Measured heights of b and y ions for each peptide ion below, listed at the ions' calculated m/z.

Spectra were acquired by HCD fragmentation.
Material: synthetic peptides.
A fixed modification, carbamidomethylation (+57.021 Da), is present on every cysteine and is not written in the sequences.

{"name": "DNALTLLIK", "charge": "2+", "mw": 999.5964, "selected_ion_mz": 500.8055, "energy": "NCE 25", "mz": [147.1128,230.0771,260.1969,301.1143,350.7520,373.2809,386.2706,414.1983,443.2920,486.3650,515.2460,587.4127,628.3301,700.4968,741.4141,771.5339,854.4982,885.5768], "ab": [15,69,12,38,1,8,2,4,1,13,2,100,1,62,2,63,1,1], "ann": ["y1+","b2+","y2+","b3+","y6++","y3+","y7++","b4+","y8++","y4+","b5+","y5+","b6+","y6+","b7+","y7+","b8+","y8+"]}

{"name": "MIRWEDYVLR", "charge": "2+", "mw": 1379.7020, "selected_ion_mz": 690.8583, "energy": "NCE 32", "mz": [175.1190,245.1318,288.2030,387.2714,401.2329,550.3348,568.7960,665.3617,716.3549,794.4043,831.3818,980.4836,994.4451,1093.5135,1206.5975], "ab": [59,8,8,6,18,100,6,16,9,14,96,40,23,27,18], "ann": ["y1+","b2+","y2+","y3+","b3+","y4+","y8++","y5+","b5+","y6+","b6+","y7+","b7+","b8+","b9+"]}

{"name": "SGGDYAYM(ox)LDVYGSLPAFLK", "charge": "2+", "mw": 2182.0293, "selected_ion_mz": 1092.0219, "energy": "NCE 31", "mz": [260.1969,317.1092,407.2653,480.1725,551.2096,575.3552,688.4392,714.2729,832.4927,861.3083,995.5560,1094.6245,1209.6514,1322.7355,1469.7709], "ab": [10,30,22,12,25,100,8,12,34,13,34,19,21,14,8], "ann": ["y2+","b4+","y3+","b5+","b6+","y5+","y6+","b7+","y8+","b8+","y9+","y10+","y11+","y12+","y13+"]}

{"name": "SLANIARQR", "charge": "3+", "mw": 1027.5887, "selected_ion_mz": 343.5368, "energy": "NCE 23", "mz": [175.1190,201.1234,230.1430,265.6615,272.1605,303.1775,322.2036,379.2250,386.2034,414.7436,459.2786,471.2856,530.3157,643.3998], "ab": [1,4,1,1,1,1,1,6,1,100,1,8,1,1], "ann": ["y1+","b2+","y3++","y4++","b3+","y2+","y5++","y6++","b4+","y7++","y3+","y8++","y4+","y5+"]}

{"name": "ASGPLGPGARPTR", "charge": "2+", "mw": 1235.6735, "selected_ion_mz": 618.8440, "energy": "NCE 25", "mz": [175.1190,373.2194,377.7196,406.2303,483.2562,511.2987,531.7881,539.8094,754.4318,811.4533,864.4686,1062.5691], "ab": [80,84,22,36,33,44,23,100,39,23,78,35], "ann": ["y1+","y3+","y7++","y8++","b6+","y10++","b12++","y11++","y7+","y8+","b10+","b12+"]}

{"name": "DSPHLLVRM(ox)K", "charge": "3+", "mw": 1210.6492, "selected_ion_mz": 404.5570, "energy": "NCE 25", "mz": [147.1128,203.0663,275.1625,294.1482,300.1190,331.7045,332.1767,388.2466,437.1779,450.2493,456.7760,459.7614,505.3024,533.2791,548.8184,549.3177,550.2620,662.4018,663.3461,775.4858,912.5447], "ab": [1,19,1,1,1,2,1,6,1,2,31,1,100,2,4,6,1,7,1,10,1], "ann": ["y1+","b2+","y4++","y2+","b3+","y5++","b6++","y6++","b4+","y3+","y7++","b8++","y8++","b9++","y9++","y4+","b5+","y5+","b6+","y6+","y7+"]}

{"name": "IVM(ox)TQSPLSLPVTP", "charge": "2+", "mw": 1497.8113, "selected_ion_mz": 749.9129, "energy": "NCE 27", "mz": [116.0706,213.1598,217.1183,316.1867,360.1952,413.2395,461.2428,526.3235,589.3014,676.3334,773.3862,823.4924,886.4703,910.5244,973.5023,1086.5863,1282.7075,1383.7552], "ab": [60,5,100,4,21,79,6,7,18,33,3,11,16,5,17,44,7,5], "ann": ["y1+","b2+","y2+","y3+","b3+","y4+","b4+","y5+","b5+","b6+","b7+","y8+","b8+","y9+","b9+","b10+","b12+","b13+"]}

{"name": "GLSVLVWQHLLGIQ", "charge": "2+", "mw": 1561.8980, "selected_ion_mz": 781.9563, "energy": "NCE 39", "mz": [147.0764,159.0946,171.1128,258.1448,260.1605,317.1819,357.2133,430.2660,470.2973,543.3501,567.3269,569.3657,680.4090,755.4450,808.4676,883.5036,994.5469,1020.5625,1093.6152,1133.6466,1246.7307,1303.7521], "ab": [100,14,54,47,12,3,18,5,8,1,2,3,8,2,1,2,2,5,1,4,1,1], "ann": ["y1+","W immonium","b2+","b3+","y2+","y3+","b4+","y4+","b5+","y5+","b10++","b6+","y6+","b7+","y7+","b8+","y8+","b9+","y9+","b10+","b11+","b12+"]}

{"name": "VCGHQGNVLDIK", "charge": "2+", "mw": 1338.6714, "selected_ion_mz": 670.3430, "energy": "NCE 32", "mz": [147.1128,260.1064,260.1969,317.1278,375.2238,377.1585,426.6927,454.1867,488.3079,512.2827,540.7935,582.2453,587.3763,620.8088,639.2668,701.4192,753.3097,758.4407,852.3781,886.4993,965.4622,1023.5582,1080.4891,1193.5731], "ab": [71,17,100,3,23,11,10,23,13,18,15,25,3,41,6,4,25,41,27,27,15,6,75,9], "ann": ["y1+","b2+","y2+","b3+","y3+","b7++","b8++","b4+","y4+","y9++","y10++","b5+","y5+","y11++","b6+","y6+","b7+","y7+","b8+","y8+","b9+","y9+","b10+","b11+"]}

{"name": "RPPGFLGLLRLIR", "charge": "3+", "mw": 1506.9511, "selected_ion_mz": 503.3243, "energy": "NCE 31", "mz": [175.1190,288.2030,334.6976,363.2083,401.2871,408.2354,419.7503,554.3429,555.3038,610.8849,627.9059,667.4270,676.4323,838.4934], "ab": [26,4,3,4,7,5,3,6,15,5,16,21,100,7], "ann": ["y1+","y2+","b6++","b7++","y3+","b4+","b8++","b10++","b5+","b11++","y11++","b12++","y12++","b8+"]}

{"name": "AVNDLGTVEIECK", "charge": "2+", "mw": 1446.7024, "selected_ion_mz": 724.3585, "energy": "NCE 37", "mz": [147.1128,171.1128,285.1557,307.1435,389.1942,400.1827,436.1860,513.2667,549.2701,570.2882,582.2843,671.3359,678.3127,777.3811,878.4288,935.4503,1048.5343,1163.5613,1277.6042], "ab": [18,59,16,100,1,33,39,3,39,1,4,1,33,17,9,43,11,3,4], "ann": ["y1+","b2+","b3+","y2+","y6++","b4+","y3+","b5+","y4+","b6+","y10++","b7+","y5+","y6+","y7+","y8+","y9+","y10+","y11+"]}

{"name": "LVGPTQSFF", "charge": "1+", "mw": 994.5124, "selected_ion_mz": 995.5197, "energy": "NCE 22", "mz": [166.0863,270.1812,313.1547,367.2340,400.1867,468.2816,528.2453,596.3402,629.2930,683.3723,726.3457,783.3672,830.4407,882.4356], "ab": [1,1,1,1,1,4,4,21,1,20,22,100,32,4], "ann": ["y1+","b3+","y2+","b4+","y3+","b5+","y4+","b6+","y5+","b7+","y6+","y7+","b8+","y8+"]}

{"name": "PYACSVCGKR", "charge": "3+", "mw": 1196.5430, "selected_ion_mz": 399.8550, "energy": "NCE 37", "mz": [175.1190,180.6213,260.6367,261.1234,303.2139,310.1709,332.1605,353.6869,360.2354,433.7022,469.2208,492.1911,520.2661,579.2231,619.3344,706.3665,866.3971,937.4342], "ab": [60,2,8,32,6,2,31,3,40,9,2,11,100,3,26,54,23,11], "ann": ["y1+","y3++","y4++","b2+","y2+","y5++","b3+","y6++","y3+","y7++","y8++","b4+","y4+","b5+","y5+","y6+","y7+","y8+"]}

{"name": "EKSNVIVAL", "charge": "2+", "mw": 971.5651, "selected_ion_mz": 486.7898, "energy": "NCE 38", "mz": [132.1019,203.1390,258.1448,279.6477,302.2074,336.1898,345.1768,459.2198,558.2882,671.3723,770.4407,841.4778], "ab": [100,85,18,2,3,2,4,9,54,26,6,1], "ann": ["y1+","y2+","b2+","b5++","y3+","b6++","b3+","b4+","b5+","b6+","b7+","b8+"]}